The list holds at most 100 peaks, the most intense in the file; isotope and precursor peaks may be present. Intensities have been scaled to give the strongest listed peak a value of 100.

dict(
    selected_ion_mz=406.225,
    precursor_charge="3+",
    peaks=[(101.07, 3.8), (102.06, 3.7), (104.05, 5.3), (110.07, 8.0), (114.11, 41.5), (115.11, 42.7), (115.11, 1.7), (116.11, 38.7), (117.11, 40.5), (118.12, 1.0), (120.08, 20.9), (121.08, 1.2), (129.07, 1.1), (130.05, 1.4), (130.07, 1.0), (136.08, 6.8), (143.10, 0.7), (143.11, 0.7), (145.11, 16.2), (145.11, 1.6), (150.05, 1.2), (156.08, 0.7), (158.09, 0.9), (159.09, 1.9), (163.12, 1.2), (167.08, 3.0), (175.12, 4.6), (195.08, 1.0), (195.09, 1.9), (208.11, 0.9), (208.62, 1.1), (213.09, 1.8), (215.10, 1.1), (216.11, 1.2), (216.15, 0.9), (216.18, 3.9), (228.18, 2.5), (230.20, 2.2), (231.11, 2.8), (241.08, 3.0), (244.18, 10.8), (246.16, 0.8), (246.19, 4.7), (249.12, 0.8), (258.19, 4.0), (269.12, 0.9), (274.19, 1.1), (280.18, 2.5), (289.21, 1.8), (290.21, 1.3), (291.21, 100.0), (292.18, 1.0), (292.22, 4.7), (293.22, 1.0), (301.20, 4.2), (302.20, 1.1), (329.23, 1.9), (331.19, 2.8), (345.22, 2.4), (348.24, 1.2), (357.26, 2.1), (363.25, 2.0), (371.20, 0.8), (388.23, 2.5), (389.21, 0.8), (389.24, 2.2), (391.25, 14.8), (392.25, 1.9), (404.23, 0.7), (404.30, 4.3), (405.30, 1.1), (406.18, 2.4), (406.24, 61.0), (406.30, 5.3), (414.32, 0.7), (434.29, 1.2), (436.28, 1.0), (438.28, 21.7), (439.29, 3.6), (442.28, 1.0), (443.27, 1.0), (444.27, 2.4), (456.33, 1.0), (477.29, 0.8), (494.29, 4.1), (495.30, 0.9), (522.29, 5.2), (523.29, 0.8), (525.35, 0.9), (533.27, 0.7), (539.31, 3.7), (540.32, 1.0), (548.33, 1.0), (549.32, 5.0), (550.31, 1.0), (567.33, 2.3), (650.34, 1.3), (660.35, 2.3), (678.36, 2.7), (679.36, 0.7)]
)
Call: [iTRAQ4plex]-VFMQEFK[iTRAQ4plex] - 0.99
Calculated mass: 1215.6566 Da; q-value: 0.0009; Protein match: Actin-related protein 2/3 complex subunit 2 (Arpc2, Q9CVB6); Observed mass: 1215.653 Da
Ions assigned: 101.07 (Imm-Q); 102.06 (Imm-E); 104.05 (Imm-M); 114.11 (reporter); 115.11 (reporter); 115.11 (reporter); 116.11 (reporter); 117.11 (reporter); 118.12 (reporter 13C); 120.08 (Imm-F); 121.08 (Imm-F 13C); 145.11 (tag ion); 216.18 (a1); 244.18 (b1); 274.19 (y1-NH3); 291.21 (y1); 292.22 (y1 13C); 293.22 (y1 13C2); 363.25 (a2); 391.25 (b2); 392.25 (b2 13C); 438.28 (y2); 439.29 (y2 13C); 494.29 (a3); 495.30 (a3 13C); 522.29 (b3); 523.29 (b3 13C); 549.32 (y3-H2O); 567.33 (y3); 650.34 (b4); 678.36 (y4-NH3); 679.36 (y4-NH3 13C)

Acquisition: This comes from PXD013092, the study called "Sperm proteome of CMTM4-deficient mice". Organism of origin: Mus musculus. Sample details: material: sperm; itraq mix: Cmtm4 knockout and wild type. For digestion, trypsin was used. For these measurements the instrument was Q Exactive.